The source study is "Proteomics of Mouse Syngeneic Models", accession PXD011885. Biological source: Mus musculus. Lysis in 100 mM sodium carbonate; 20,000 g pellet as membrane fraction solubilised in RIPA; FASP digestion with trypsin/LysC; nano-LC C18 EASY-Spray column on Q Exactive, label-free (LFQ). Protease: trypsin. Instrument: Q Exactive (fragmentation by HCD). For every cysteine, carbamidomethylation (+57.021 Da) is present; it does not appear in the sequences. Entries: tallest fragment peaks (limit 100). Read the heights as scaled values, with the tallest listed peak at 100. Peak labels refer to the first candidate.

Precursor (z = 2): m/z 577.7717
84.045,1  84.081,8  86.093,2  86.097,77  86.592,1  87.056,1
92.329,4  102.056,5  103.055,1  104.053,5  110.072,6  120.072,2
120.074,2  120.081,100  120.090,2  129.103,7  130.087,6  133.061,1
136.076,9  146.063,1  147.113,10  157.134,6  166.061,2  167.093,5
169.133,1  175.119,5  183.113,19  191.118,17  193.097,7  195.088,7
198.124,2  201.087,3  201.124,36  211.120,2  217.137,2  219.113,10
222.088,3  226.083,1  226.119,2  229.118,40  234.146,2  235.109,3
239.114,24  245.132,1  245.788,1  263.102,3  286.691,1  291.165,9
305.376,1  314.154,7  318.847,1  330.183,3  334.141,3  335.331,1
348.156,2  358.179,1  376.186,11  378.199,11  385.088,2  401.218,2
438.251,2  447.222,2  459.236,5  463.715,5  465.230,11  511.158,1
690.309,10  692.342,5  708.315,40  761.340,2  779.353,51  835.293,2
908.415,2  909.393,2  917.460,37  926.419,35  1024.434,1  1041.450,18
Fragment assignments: y1+ +K at 147.113; y2+ +S at 234.146; y3+ +G at 291.165; y4+ +S at 378.199; y5+ +S at 465.230; y7+ +EN at 708.315; y8+ +A at 779.353; y9+ +F at 926.419; y9++ at 463.715; y10+ +D at 1041.450; b2+ +LD at 229.118; b3+ +F at 376.186; b4+ +A at 447.222; b6+ +EN at 690.309; y1-H2O+ at 129.103; y1-NH3+ at 130.087; y8-H2O+ at 761.340; y9-H2O+ at 908.415; y9-NH3+ at 909.393; b3-H2O+ at 358.179; a2+ at 201.124; FA-CO internal at 191.118; AE internal at 201.087; FA internal at 219.113; DF-CO internal at 235.109; DF internal at 263.102; DFA internal at 334.141; FAE internal at 348.156; Imm-E-H2O at 84.045; Imm-K-NH3 at 84.081; Imm-L/I at 86.097; Imm-N at 87.056; Imm-E at 102.056; Imm-F at 120.081
Proposed peptide: LDFAENSSGSK
Conf.: 99%
Other possibilities: none close
Molecular formula: C48H75N13O20
Precursor error: +3.2 ppm
Intensity explained: 73%
Bond coverage: 9 of 10
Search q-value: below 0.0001
From protein: Proliferation marker protein Ki-67 (Mki67, E9PVX6)
Organism: Mus musculus
Neutral mass: 1153.529 Da
Stretches of unproven order: E5-N6